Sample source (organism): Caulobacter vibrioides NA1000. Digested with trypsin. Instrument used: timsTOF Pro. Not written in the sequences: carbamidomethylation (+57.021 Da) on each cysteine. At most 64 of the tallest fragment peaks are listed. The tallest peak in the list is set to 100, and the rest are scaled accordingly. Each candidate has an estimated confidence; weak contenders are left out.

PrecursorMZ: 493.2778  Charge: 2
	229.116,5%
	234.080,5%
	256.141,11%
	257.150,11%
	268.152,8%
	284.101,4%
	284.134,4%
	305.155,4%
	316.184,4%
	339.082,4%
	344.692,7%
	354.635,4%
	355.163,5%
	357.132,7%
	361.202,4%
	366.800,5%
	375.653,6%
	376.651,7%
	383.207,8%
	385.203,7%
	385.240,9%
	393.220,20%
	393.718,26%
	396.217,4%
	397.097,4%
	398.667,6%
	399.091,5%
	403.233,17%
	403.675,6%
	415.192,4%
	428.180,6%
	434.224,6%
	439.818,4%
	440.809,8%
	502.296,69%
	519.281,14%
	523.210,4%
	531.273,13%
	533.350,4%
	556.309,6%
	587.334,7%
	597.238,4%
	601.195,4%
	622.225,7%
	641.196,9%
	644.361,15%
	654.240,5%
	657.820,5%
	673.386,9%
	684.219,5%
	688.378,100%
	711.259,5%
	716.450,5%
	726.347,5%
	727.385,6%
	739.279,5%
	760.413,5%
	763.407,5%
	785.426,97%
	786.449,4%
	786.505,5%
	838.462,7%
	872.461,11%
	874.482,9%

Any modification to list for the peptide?
Negative.

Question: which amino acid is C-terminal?
R, arginine.

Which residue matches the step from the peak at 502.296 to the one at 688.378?
Observed 186.082, residue mass 186.079, matched to tryptophan (W).

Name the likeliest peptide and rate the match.
  LSPWVVER, probability 0.99

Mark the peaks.
403.23 y3 | 502.30 y4 | 688.38 y5 | 344.69 y5++ | 785.43 y6 | 393.22 y6++ | 872.46 y7 | 229.12 VE internal | 383.21 PWV internal

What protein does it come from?
2-oxo-4-hydroxy-4-carboxy-5-ureidoimidazoline decarboxylase (CCNA_02689, A0A0H3CCU1), residues 30 to 37.

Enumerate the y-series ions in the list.
y3, y4, y5, y6 and y7.

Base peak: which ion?
m/z 688.378 = y5; the last 5 residues (WVVER), charge 1+.

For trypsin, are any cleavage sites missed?
No, none.